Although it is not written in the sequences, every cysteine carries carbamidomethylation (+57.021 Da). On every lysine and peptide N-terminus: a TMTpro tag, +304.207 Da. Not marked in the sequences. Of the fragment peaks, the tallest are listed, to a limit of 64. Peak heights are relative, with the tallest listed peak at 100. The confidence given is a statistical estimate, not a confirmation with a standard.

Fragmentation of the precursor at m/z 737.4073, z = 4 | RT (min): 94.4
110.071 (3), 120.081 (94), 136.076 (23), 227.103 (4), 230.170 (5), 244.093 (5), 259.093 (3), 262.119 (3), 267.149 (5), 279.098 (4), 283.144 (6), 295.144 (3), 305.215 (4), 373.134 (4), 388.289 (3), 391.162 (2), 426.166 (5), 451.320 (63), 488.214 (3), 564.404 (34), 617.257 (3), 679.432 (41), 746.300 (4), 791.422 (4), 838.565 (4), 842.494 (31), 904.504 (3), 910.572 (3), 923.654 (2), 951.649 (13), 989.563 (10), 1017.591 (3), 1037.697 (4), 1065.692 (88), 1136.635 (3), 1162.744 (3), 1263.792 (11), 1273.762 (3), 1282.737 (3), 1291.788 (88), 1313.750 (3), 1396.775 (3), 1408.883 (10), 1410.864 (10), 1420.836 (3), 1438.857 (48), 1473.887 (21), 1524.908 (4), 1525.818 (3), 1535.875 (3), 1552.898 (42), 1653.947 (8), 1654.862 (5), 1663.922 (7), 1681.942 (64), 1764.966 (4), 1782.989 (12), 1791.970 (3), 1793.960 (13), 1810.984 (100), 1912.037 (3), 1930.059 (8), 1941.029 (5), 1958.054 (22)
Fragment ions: 451.32 = y1 +K, 564.40 = y2 +I, 679.43 = y3 +D, 842.49 = y4 +Y, 989.56 = y5 +F, 1136.64 = y6 +F, 838.57 = b2 +KT, 951.65 = b3 +L, 1065.69 = b4 +N, 1162.74 = b5 +P, 1291.79 = b6 +E, 1438.86 = b7 +F, 1552.90 = b8 +N, 1681.94 = b9 +E, 1810.98 = b10 +E, 1958.05 = b11 +F, 1420.84 = b7-H2O, 1535.88 = b8-NH3, 1663.92 = b9-H2O, 1793.96 = b10-NH3, 1941.03 = b11-NH3, 923.65 = a3, 1037.70 = a4, 1263.79 = a6, 1410.86 = a7, 1524.91 = a8, 1653.95 = a9, 1782.99 = a10, 1930.06 = a11, 227.10 = int(PE), 244.09 = int(NE), 259.09 = int(EE), 262.12 = int(FN), 267.15 = int(FF-CO), 279.10 = int(YD), 295.14 = int(FF), 373.13 = int(NEE), 391.16 = int(EFN), 426.17 = int(FYD), 488.21 = int(NPEF), 617.26 = int(PEFNE), 746.30 = int(PEFNEE), 120.08 = F immonium, 136.08 = Y immonium, 305.22 = tag ion
Putative peptide: KTLNPEFNEEFFYDIK
ID confidence: 99%
Mods: only the fixed ones | Formula: C120[13C]21H211N23[15N]6O38 | Monoisotopic mass: 2945.5996 Da | Intensity explained: 91% | Bond coverage: 14 of 15 | Precursor neutral mass: 2945.600 Da

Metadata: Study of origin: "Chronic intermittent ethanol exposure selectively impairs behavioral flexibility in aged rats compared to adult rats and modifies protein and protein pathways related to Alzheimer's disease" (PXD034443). Sampled organism(s): Rattus norvegicus. Conditions of this sample: material: hippocampus; time: young adult (8 weeks old at start); tmt mix: ethanol gavage and water gavage rats; fraction: 5. Protein digestion was performed with trypsin. These spectra were measured on Q Exactive HF.